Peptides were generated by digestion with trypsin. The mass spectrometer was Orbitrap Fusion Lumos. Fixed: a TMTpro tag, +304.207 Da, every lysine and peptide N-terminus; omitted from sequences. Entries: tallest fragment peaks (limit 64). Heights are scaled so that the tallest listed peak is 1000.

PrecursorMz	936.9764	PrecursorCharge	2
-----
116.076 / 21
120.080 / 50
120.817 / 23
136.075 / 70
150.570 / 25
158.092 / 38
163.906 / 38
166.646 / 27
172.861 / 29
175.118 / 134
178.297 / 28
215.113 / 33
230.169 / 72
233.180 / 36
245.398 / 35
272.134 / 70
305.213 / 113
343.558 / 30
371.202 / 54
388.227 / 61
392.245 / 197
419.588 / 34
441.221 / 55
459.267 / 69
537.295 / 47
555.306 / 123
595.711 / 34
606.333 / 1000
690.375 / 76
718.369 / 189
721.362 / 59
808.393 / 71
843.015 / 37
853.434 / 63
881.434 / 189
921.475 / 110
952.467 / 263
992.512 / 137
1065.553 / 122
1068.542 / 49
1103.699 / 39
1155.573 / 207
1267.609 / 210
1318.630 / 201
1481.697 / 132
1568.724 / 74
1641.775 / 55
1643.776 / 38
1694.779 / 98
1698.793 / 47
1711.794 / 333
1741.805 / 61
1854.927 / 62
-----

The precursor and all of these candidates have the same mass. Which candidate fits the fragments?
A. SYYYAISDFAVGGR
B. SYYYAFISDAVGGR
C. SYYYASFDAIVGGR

SYYYAISDFAVGGR, labeled A. Matched b and y ions per candidate: 18 for A, 13 for B and 12 for C.

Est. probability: 0.99
Annotated peaks: Imm-F 120.080; Imm-Y 136.075; y_1-NH3+ 158.092; y_1+ 175.118; y_2-NH3+ 215.113; y_3-NH3+ 272.134; tag ion 305.213; y_4-NH3+ 371.202; y_4+ 388.227; b_1+ 392.245; y_5+ 459.267; b_2-H2O+ 537.295; b_2+ 555.306; y_6+ 606.333; a_3+ 690.375; b_3+ 718.369; y_7+ 721.362; y_8+ 808.393; a_4+ 853.434; b_4+ 881.434; y_9+ 921.475; b_5+ 952.467; y_10+ 992.512; b_6+ 1065.553; y_11+ 1155.573; b_8+ 1267.609; y_12+ 1318.630; y_13+ 1481.697